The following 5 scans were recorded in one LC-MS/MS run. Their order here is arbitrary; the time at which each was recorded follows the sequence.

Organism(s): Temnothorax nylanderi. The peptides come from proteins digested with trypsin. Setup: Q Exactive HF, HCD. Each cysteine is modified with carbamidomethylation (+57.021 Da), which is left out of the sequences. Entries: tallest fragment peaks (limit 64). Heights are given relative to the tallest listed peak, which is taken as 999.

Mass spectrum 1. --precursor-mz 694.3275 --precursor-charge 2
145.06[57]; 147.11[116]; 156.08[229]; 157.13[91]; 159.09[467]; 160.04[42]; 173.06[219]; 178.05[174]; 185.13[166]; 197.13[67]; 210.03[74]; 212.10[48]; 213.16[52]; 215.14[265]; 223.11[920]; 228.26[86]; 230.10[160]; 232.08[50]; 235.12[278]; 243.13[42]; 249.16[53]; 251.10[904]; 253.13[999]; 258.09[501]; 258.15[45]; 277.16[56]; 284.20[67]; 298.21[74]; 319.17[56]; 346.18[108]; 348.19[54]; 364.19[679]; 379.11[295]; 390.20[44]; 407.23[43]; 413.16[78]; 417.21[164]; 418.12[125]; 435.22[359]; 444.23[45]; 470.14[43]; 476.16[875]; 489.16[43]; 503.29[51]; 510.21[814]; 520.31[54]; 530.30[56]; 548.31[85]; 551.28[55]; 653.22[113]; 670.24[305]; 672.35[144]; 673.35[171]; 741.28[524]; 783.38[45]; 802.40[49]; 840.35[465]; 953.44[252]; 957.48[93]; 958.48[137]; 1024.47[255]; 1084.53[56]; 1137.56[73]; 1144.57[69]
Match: SYLALVACPCPH [0.99]
Annotation: 156.08 -> y(1); 157.13 -> int(LA-CO); 185.13 -> int(LA); 213.16 -> int(LV); 223.11 -> a(2); 230.10 -> int(CP-CO); 232.08 -> int(AC); 235.12 -> y(2)-H2O; 249.16 -> int(YL-CO); 251.10 -> b(2); 253.13 -> y(2); 258.09 -> int(CP); 277.16 -> int(YL); 284.20 -> int(ALV); 298.21 -> int(LAL); 346.18 -> b(3)-H2O; 348.19 -> int(YLA); 364.19 -> b(3); 407.23 -> a(4); 413.16 -> y(3); 417.21 -> b(4)-H2O; 418.12 -> int(CPC); 435.22 -> b(4); 444.23 -> int(LVAC); 489.16 -> int(ACPC); 510.21 -> y(4); 520.31 -> a(5); 530.30 -> b(5)-H2O; 548.31 -> b(5); 670.24 -> y(5); 741.28 -> y(6); 840.35 -> y(7); 953.44 -> y(8); 1024.47 -> y(9); 1137.56 -> y(10)
RT (min): 82.6

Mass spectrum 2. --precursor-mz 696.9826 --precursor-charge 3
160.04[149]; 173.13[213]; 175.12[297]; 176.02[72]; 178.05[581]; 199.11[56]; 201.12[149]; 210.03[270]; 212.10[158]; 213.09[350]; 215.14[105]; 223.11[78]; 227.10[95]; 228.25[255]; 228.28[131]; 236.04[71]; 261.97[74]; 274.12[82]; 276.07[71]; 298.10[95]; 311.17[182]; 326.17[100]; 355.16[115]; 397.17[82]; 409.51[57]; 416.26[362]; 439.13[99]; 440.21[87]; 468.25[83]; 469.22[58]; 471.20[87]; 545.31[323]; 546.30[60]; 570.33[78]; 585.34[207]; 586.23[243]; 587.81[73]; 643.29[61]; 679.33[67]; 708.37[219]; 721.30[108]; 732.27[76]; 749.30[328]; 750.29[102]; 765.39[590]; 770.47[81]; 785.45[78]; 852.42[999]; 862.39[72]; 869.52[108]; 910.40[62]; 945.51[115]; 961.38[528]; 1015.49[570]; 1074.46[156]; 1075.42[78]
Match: PNVCDYPDIYSGYEGALR [0.99]
Annotation: 175.12 -> y(1); 212.10 -> b(2); 213.09 -> int(PD); 276.07 -> int(CD); 311.17 -> b(3); 326.17 -> int(PDI); 416.26 -> y(4); 439.13 -> int(CDY); 471.20 -> b(4); 545.31 -> y(5); 586.23 -> b(5); 708.37 -> y(6); 721.30 -> a(6); 732.27 -> b(6)-NH3; 749.30 -> b(6); 765.39 -> y(7); 852.42 -> y(8); 961.38 -> b(8); 1015.49 -> y(9); 1074.46 -> b(9)
RT (min): 87.2

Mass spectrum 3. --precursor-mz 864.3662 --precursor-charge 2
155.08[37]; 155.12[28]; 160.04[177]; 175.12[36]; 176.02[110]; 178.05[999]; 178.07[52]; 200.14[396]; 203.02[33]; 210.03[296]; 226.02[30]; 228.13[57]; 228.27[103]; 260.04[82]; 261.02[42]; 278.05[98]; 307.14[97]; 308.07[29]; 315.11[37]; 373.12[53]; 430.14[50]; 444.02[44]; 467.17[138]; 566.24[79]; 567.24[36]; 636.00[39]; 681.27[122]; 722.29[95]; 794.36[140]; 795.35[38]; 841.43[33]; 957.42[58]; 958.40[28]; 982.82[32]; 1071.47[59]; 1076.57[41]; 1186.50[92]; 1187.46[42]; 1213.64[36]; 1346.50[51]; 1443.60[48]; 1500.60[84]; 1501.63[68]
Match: GGLGPCDNYLDVCCK [0.99]
Annotation: 200.14 -> a(3); 228.13 -> b(3); 307.14 -> y(2); 315.11 -> int(GPC); 373.12 -> int(PCD); 430.14 -> int(GPCD); 467.17 -> y(3); 566.24 -> y(4); 681.27 -> y(5); 722.29 -> y(11) 2+; 794.36 -> y(6); 957.42 -> y(7); 1071.47 -> y(8); 1186.50 -> y(9); 1443.60 -> y(11); 1500.60 -> y(12)
RT (min): 71.7

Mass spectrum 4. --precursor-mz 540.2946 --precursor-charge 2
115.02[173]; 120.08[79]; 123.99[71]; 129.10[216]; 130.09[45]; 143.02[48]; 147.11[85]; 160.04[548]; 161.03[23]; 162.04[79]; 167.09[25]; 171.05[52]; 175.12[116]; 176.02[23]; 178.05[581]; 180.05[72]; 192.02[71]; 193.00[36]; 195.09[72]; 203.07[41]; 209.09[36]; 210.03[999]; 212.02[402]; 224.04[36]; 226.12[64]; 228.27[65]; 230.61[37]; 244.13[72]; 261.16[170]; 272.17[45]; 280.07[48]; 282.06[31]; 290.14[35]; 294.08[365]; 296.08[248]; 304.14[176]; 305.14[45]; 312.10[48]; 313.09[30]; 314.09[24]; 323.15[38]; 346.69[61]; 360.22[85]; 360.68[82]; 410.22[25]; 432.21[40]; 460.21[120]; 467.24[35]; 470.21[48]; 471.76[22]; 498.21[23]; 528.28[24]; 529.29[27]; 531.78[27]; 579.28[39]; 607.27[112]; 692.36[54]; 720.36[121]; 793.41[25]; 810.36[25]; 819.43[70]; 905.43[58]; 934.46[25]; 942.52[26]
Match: HGQHFIVNK [0.99]
Annotation: 120.08 -> imm(F); 129.10 -> y(1)-H2O; 130.09 -> y(1)-NH3; 147.11 -> y(1); 167.09 -> a(2); 195.09 -> b(2); 230.61 -> b(4) 2+; 244.13 -> y(2)-NH3; 261.16 -> y(2); 304.14 -> b(5) 2+; 305.14 -> b(3)-H2O; 323.15 -> b(3); 360.22 -> y(3); 360.68 -> b(6) 2+; 410.22 -> b(7) 2+; 432.21 -> a(4); 460.21 -> b(4); 467.24 -> b(8) 2+; 470.21 -> int(GQHF); 471.76 -> y(8) 2+; 531.78 -> parent-NH3 2+; 579.28 -> a(5); 607.27 -> b(5); 720.36 -> b(6); 819.43 -> b(7); 942.52 -> y(8)
RT (min): 22.7

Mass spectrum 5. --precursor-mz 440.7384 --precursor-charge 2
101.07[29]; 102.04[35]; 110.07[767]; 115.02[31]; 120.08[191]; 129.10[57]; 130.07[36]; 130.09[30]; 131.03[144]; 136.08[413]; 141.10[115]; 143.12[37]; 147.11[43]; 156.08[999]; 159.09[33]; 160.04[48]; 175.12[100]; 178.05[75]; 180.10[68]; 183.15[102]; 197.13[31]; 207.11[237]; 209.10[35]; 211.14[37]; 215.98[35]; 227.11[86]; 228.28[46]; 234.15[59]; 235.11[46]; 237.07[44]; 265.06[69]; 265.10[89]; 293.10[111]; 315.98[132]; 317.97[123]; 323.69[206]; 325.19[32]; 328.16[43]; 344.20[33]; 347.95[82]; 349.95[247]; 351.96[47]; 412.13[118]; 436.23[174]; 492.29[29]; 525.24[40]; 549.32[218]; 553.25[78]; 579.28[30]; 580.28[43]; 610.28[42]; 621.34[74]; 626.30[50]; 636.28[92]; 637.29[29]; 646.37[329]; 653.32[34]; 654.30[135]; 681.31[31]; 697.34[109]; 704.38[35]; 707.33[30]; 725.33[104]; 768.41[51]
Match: YAPLNFR [0.85]
Annotation: 120.08 -> imm(F); 136.08 -> imm(Y); 175.12 -> y(1); 207.11 -> a(2); 235.11 -> b(2); 323.69 -> y(5) 2+; 325.19 -> int(PLN); 436.23 -> y(3); 549.32 -> y(4); 646.37 -> y(5)
RT (min): 61.9